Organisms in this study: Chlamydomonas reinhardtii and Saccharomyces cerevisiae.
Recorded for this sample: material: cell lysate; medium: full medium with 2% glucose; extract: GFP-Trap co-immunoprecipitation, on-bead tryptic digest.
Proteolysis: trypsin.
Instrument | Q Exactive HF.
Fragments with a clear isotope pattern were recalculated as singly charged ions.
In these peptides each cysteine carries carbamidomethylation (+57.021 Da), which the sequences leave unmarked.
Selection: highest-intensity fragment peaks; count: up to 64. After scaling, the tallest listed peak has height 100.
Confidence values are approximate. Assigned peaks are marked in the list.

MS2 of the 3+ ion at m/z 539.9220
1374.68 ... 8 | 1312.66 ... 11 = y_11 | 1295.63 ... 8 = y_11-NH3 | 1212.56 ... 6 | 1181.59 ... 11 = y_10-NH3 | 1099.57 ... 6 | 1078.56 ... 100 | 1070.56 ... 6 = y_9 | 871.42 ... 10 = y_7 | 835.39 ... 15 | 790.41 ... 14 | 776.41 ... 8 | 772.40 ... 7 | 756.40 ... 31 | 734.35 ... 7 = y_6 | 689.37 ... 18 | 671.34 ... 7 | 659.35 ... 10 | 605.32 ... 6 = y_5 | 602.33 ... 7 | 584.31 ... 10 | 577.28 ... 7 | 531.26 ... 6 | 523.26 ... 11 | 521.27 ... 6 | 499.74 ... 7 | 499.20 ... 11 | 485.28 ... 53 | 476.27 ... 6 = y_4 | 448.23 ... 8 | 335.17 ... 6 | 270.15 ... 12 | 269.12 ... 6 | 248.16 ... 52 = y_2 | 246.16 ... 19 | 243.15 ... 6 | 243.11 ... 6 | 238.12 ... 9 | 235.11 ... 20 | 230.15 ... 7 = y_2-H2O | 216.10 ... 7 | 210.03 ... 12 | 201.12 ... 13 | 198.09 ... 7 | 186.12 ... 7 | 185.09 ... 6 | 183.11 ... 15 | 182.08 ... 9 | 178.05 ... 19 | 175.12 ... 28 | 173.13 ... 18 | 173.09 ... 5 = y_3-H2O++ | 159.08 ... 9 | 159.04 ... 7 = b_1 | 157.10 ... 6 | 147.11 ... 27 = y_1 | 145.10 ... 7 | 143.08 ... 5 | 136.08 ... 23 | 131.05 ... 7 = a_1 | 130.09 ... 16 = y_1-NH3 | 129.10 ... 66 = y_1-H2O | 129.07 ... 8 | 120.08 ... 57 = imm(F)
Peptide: [Carbamyl]-DFNQAKHEEIDTK
Certainty: good
Modifications: carbamylation on the N-terminus | Precursor error: +0.7 ppm | Intensity explained: 32% | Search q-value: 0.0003 | Neutral mass: 1616.744 Da | Stretches of unproven order: N3-Q4, A5-K6, I10-D11